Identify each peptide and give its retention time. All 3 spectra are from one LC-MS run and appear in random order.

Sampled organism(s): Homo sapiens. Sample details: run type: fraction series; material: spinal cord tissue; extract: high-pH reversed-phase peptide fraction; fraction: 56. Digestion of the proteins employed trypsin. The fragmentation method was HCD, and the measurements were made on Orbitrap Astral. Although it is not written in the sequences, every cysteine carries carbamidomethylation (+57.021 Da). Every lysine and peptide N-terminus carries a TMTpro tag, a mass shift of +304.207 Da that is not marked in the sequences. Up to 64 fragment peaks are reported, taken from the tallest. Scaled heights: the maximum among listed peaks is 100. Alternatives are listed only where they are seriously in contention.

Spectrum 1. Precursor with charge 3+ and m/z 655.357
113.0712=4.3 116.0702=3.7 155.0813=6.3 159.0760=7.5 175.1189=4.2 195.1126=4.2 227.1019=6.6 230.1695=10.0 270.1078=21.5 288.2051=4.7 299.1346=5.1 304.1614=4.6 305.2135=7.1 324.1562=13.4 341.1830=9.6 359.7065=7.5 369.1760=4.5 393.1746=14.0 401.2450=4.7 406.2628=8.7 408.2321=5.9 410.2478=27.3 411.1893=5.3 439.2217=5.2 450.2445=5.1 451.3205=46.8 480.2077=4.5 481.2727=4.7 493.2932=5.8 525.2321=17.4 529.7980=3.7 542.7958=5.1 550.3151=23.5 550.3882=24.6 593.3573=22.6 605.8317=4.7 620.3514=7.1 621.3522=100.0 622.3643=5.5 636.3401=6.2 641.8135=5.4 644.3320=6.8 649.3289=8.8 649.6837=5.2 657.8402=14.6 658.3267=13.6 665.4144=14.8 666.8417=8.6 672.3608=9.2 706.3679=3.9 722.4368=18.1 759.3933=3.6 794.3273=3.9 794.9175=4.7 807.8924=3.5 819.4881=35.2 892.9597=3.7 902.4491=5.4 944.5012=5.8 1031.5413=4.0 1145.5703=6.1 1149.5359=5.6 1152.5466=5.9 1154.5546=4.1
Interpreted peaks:
- y1 +K, 451.32
- y2 +V, 550.39
- y3 +D, 665.41
- y4 +G, 722.44
- y5 +P, 819.49
- y5^2, 410.25
- y10^2, 672.36
- b1 +T, 406.26
- b2 +S, 493.29
- b3 +G, 550.32
- b4 +A, 621.35
- b7 +PPE, 944.50
- b8 +S, 1031.54
- b9 +N, 1145.57
- y5-18^2, 401.25
- a4, 593.36
- parent-17^3, 649.68
- int(PG), 155.08
- int(PP), 195.11
- int(PE), 227.10
- int(PGD), 270.11
- int(SNP), 299.13
- int(PPE), 324.16
- int(PGDV), 369.18
- int(PPES), 411.19
- int(PPESN), 525.23
- intact tag, 305.21
Possible peptides:
* TSGAPPESNPGDVK	0.99
tR = 2.6 min

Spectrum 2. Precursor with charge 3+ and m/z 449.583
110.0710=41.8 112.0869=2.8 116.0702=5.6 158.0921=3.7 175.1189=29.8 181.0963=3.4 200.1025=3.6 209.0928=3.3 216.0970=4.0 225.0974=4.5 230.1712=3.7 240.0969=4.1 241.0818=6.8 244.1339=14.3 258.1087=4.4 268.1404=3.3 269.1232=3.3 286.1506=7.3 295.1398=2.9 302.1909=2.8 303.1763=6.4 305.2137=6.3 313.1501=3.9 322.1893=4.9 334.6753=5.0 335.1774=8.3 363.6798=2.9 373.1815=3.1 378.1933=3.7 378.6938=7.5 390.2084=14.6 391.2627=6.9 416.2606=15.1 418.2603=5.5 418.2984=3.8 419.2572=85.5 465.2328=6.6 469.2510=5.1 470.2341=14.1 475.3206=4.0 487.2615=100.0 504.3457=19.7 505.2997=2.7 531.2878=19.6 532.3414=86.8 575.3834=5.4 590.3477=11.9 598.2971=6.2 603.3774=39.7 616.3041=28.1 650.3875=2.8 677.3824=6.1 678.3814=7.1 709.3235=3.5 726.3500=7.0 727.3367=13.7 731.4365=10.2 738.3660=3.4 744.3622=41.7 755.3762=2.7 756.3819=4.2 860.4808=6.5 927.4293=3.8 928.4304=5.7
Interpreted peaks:
- y1 +R, 175.12
- y2 +Q, 303.18
- y3 +S, 390.21
- y4 +P, 487.26
- y4^2, 244.13
- y5 +E, 616.30
- y6 +Q, 744.36
- b1 +N, 419.26
- b2 +L, 532.34
- b3 +A, 603.38
- b4 +Q, 731.44
- b5 +E, 860.48
- y1-17, 158.09
- y2-17, 286.15
- y3-17, 373.18
- y4-18, 469.25
- y4-17, 470.23
- y5-18, 598.30
- y6-18, 726.35
- y6-17, 727.34
- y6-18^2, 363.68
- a1, 391.26
- a2, 504.35
- a3, 575.38
- int(AQ), 200.10
- int(SQ), 216.10
- int(QE-18), 240.10
- int(QE), 258.11
- int(PSQ-18), 295.14
- int(PSQ), 313.15
- immonium R-17, 112.09
- intact tag, 305.21
Possible peptides:
* NLAQEPSQR	0.99
Apparently also in the isolation window: LGDSHDLQR, charge 3, m/z 448.91; its peaks: y3 416.26, b2 475.32, y4 531.29, b3 590.35, b4 677.38, y6 755.38, y8 927.43
tR = 1.7 min

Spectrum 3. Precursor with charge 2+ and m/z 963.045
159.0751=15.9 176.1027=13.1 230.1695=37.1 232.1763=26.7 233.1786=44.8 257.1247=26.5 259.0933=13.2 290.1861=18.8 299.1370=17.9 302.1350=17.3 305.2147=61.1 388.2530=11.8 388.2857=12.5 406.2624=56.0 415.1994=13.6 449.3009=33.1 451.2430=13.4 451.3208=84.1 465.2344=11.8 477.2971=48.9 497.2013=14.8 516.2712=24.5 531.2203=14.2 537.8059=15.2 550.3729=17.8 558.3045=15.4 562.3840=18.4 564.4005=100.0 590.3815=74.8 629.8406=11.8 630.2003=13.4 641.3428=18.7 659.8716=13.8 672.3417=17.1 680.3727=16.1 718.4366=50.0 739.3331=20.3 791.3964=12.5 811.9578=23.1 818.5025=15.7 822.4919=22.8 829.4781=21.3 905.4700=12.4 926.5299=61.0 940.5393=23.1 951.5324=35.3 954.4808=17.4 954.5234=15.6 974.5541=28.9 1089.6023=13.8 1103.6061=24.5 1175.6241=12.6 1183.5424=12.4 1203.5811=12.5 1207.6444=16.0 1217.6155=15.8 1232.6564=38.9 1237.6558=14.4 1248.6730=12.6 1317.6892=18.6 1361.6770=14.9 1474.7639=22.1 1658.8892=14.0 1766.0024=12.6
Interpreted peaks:
- y1 +K, 451.32
- y2 +I, 564.40
- y4 +EE, 822.49
- y5 +E, 951.53
- y7 +QQ, 1207.64
- b1 +T, 406.26
- b2 +A, 477.30
- b3 +L, 590.38
- b4 +Q, 718.44
- b6 +QQ, 974.55
- b7 +E, 1103.61
- b8 +E, 1232.66
- b9 +E, 1361.68
- b10 +I, 1474.76
- y8-18, 1317.69
- b5-17, 829.48
- a2, 449.30
- a3, 562.38
- parent-17^2, 954.52
- int(QQ), 257.12
- int(EE), 259.09
- intact tag, 305.21
Possible peptides:
* TALQQQEEEIK	0.99
tR = 4.5 min